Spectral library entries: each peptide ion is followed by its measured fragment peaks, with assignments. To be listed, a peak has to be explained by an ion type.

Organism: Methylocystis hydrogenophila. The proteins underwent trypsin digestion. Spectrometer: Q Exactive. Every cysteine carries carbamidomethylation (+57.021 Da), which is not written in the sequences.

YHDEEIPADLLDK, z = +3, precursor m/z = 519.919
[
110.072|21 <Imm-H>
129.102|22 <y1-H2O>
130.086|14 <y1-NH3>
136.076|44 <Imm-Y>
141.102|14 <int(PA-CO)>
147.113|22 <y1>
169.097|13 <int(PA)>
253.093|11 <int(HD)>
262.139|16 <y2>
284.126|26 <int(PAD)>
300.156|12 <int(ADL)>
301.130|40 <b2>
375.227|7 <y3>
386.216|99 <y7++>
397.208|24 <int(IPAD)>
416.157|16 <b3>
488.309|14 <y4>
510.295|9 <int(PADLL)>
511.180|12 <int(HDEE)>
545.200|20 <b4>
603.335|24 <y5>
625.321|14 <int(PADLLD)>
646.245|16 <a5>
656.231|7 <b5-H2O>
674.243|100 <b5>
674.372|43 <y6>
759.327|8 <a6>
771.425|91 <y7>
787.326|24 <b6>
]
Confidence: near certain, 99%

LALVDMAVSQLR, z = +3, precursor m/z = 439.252
[
101.071|1 <Imm-Q>
104.053|20 <Imm-M>
143.118|5 <int(AV-CO)>
157.134|13 <a2>
158.093|3 <y1-NH3>
171.113|3 <int(AV)>
175.119|14 <y1>
185.129|18 <b2>
185.165|10 <int(LV-CO)>
187.107|3 <int(VS)>
203.085|2 <int(MA)>
213.160|4 <int(LV)>
216.098|6 <int(SQ)>
247.074|2 <int(DM)>
252.150|2 <y4++>
271.175|5 <y2-NH3>
288.203|9 <y2>
298.213|10 <b3>
301.684|3 <y5++>
318.111|6 <int(DMA)>
328.187|12 <int(LVD)>
346.143|1 <int(VDM)>
369.288|1 <a4>
397.278|3 <b4>
416.260|14 <y3>
417.180|2 <int(VDMA)>
486.264|5 <y4-NH3>
494.294|1 <b5-H2O>
503.294|100 <y4>
512.310|12 <b5>
584.355|2 <y5-H2O>
585.339|1 <y5-NH3>
602.362|50 <y5>
643.344|6 <b6>
673.398|16 <y6>
714.379|2 <b7>
804.439|4 <y7>
919.471|11 <y8>
]
Confidence: near certain, 99%

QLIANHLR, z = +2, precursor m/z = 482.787
[
84.045|9 <Imm-Q-NH3>
86.097|100 <Imm-L/I>
101.071|10 <a1>
110.072|7 <Imm-H>
175.119|29 <y1>
214.155|46 <a2>
224.139|35 <b2-H2O>
225.123|6 <b2-NH3>
242.150|19 <b2>
270.156|5 <y4++>
288.203|11 <y2>
297.161|6 <y5-NH3++>
305.675|14 <y5++>
337.223|6 <b3-H2O>
338.207|13 <b3-NH3>
355.234|4 <b3>
362.216|17 <y6++>
425.262|15 <y3>
473.783|79 <prec-H2O++>
522.278|5 <y4-NH3>
539.305|29 <y4>
593.317|8 <y5-NH3>
610.342|79 <y5>
706.400|5 <y6-NH3>
723.426|76 <y6>
836.510|8 <y7>
]
Confidence: near certain, 99%

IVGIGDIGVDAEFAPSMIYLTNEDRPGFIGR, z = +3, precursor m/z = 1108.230
[
228.135|3 <int(GIG)>
270.181|30 <b3>
286.139|5 <int(IGD)>
327.202|4 <int(VGIG)>
343.161|18 <int(GIGD)>
355.270|14 <a4>
383.265|4 <b4>
401.737|5 <y7++>
527.317|5 <a6>
537.305|6 <b6-H2O>
555.314|18 <b6>
640.402|7 <a7>
646.367|6 <y6>
668.397|5 <b7>
725.420|4 <b8>
802.468|13 <y7>
824.486|2 <b9>
983.494|23 <y17++>
1019.017|16 <y18++>
1092.551|28 <y19++>
1157.070|17 <y20++>
1192.593|44 <y21++>
1241.593|5 <y22-NH3++>
1250.111|60 <y22++>
1299.644|19 <y23++>
1328.144|100 <y24++>
1384.690|24 <y25++>
1442.202|9 <y26++>
1462.208|4 <y27-NH3++>
1470.712|43 <y27++>
1948.987|2 <b19>
]
Confidence: near certain, 99%

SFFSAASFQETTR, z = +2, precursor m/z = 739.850
[
120.081|100 <Imm-F>
175.119|64 <y1>
207.113|88 <a2>
235.108|66 <b2>
382.178|14 <b3>
451.196|13 <b4-H2O>
634.315|21 <y5>
781.383|31 <y6>
868.415|75 <y7>
939.451|77 <y8>
1010.489|36 <y9>
1097.521|70 <y10>
1244.589|33 <y11>
]
Confidence: near certain, 99%

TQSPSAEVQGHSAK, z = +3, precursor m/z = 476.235
[
101.071|17 <Imm-Q>
102.055|15 <Imm-E>
110.072|39 <Imm-H>
129.102|38 <y1-H2O>
130.086|28 <y1-NH3>
147.113|38 <y1>
157.097|49 <int(SP-CO)>
159.076|12 <int(SA)>
185.092|38 <int(SP)>
202.119|10 <a2>
212.103|12 <b2-H2O>
213.087|13 <b2-NH3>
218.151|9 <y2>
230.114|100 <b2>
254.114|14 <int(SPS-H2O)>
272.125|11 <int(SPS)>
305.184|26 <y3>
317.146|23 <b3>
343.160|8 <int(SPSA)>
353.156|8 <int(GHSA)>
370.857|16 <y11+++>
385.171|22 <int(PSAE)>
442.241|15 <y4>
498.250|9 <y10-H2O++>
499.263|54 <y5>
507.254|18 <y10++>
546.776|12 <y11-H2O++>
555.781|91 <y11++>
590.292|13 <y12-H2O++>
599.297|56 <y12++>
610.295|26 <y6-NH3>
627.321|42 <y6>
654.815|8 <y13-NH3++>
683.303|10 <b7-H2O>
701.310|10 <b7>
726.390|45 <y7>
837.421|8 <y8-H2O>
855.434|31 <y8>
926.468|35 <y9>
1013.499|52 <y10>
]
Confidence: near certain, 99%